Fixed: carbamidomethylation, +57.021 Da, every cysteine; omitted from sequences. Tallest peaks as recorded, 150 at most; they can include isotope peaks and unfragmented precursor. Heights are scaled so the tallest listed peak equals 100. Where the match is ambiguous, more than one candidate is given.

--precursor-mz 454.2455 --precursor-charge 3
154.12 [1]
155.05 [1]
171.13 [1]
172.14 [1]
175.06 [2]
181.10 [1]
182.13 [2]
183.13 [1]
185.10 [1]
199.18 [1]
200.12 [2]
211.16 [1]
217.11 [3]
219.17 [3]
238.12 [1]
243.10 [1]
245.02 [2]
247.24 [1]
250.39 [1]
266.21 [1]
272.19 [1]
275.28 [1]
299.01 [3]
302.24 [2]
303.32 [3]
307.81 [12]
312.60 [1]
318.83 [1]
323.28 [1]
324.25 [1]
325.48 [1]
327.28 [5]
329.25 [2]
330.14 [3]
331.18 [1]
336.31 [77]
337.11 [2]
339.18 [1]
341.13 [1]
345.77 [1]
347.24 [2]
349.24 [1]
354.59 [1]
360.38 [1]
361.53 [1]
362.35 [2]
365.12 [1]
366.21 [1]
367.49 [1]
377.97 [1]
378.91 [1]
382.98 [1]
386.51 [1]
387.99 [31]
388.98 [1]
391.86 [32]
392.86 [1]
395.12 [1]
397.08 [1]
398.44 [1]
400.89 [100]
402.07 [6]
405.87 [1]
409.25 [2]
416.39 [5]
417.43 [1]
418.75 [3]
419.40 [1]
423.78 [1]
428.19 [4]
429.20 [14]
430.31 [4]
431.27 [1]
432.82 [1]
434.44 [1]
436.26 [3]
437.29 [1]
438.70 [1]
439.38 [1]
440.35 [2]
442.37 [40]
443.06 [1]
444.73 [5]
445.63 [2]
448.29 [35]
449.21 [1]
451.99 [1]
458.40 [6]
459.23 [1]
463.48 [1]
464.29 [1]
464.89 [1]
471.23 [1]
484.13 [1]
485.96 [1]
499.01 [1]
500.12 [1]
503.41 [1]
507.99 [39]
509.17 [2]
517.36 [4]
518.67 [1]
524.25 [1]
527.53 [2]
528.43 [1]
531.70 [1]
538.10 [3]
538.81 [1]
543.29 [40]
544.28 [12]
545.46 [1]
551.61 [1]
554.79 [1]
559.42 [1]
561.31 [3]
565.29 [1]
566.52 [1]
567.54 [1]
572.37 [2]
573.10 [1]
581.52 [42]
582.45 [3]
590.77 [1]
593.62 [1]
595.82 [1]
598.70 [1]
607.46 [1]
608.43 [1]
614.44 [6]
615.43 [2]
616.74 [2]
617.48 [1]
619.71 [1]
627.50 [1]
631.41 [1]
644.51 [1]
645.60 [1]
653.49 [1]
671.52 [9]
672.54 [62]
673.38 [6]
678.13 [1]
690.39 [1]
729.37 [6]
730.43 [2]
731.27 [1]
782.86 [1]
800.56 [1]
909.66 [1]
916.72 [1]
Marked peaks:
y2 +KR	303.32
y3 +L	416.39
y4 +T	517.36
y5 +P	614.44
y5 2+	307.81
y6 +G	671.52
y6 2+	336.31
y7 2+ +E	400.89
y8 2+ +D	458.40
y9 2+ +V	507.99
y10 2+ +F	581.52
y10 3+	387.99
b5	561.31
b2-H2O	182.13
b3-H2O	329.25
b3-NH3	330.14
b4-H2O	428.19
b4-NH3	429.20
b5-H2O	543.29
b7-H2O	729.37
prec-H2O 3+	448.29
y3 isotope	417.43
b4-NH3 isotope	430.31
b5-H2O isotope	544.28
y5 isotope	615.43
b7-H2O isotope	730.43
Peptide candidates:
  QAFVDEGPTLKR (0.99)
Mods: none
Theoretical neutral mass: 1359.7147 Da
Error: +0.0 ppm
Share of listed intensity explained: 63%
Precursor neutral mass: 1359.715 Da
Order not fixed by the main ion series: Q1-A2, K11-R12

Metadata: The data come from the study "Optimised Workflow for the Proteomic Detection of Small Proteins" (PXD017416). Sample species: Bacillus subtilis subsp. subtilis str. 168. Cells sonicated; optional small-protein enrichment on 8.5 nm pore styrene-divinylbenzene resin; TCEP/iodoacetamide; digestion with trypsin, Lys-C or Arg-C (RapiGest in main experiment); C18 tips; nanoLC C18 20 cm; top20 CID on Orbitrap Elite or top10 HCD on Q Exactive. The sample: strain: 168 trp+; material: cells (intracellular proteins); extract: Arg-C digest; method: LTQ Orbitrap Elite, CID. Cleavage enzyme: trypsin. The spectra were recorded with CID fragmentation. Fragment tolerance: 0.5 m/z.